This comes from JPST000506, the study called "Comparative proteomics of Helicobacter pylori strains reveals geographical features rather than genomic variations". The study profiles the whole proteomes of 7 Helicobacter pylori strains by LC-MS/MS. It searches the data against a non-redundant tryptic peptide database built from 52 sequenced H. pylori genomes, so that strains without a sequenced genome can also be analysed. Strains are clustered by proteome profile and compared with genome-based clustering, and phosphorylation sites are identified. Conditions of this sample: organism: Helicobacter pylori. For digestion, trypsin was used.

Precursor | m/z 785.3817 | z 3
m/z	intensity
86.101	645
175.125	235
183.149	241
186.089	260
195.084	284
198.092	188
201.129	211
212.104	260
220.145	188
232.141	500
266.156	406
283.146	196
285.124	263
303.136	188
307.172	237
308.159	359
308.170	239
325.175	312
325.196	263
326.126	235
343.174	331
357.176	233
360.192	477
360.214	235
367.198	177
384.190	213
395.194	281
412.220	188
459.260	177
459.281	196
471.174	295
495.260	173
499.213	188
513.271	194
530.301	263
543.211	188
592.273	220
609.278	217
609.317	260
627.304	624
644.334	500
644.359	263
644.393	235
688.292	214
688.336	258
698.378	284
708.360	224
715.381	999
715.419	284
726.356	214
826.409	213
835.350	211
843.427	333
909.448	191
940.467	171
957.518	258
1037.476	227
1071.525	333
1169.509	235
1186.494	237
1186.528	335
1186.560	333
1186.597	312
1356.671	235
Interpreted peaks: y2 232.14, y4 459.26, y5 530.30, y6 644.36, y7 715.38, y8 843.43, y10 1071.53, y11 1186.56, y13 1356.67, b2 212.10, b4 412.22, b7 627.30, y3-NH3 343.17, y5-NH3 513.27, y8-NH3 826.41, y9-NH3 940.47, y11-NH3 1169.51, b3-H2O 307.17, b3-NH3 308.16, b4-NH3 395.19, b8-H2O 708.36, b10-H2O 909.45, int. AGID 357.18
Proposed sequence: NPISGSAVNSAGIDNNQANAVQGR, 99%
Formula: C94H156N34O37; Monoisotopic mass: 2353.1371 Da; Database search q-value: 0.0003; Protein: Outer membrane protein (BB406_06475, A0AAE5U887); Location: 281-304; Protein's organism: Helicobacter pylori; Order not shown by the fragments: N1-P2, I3-S4, G5-A7, V8-A11, G12-I13, V21-Q22, G23-R24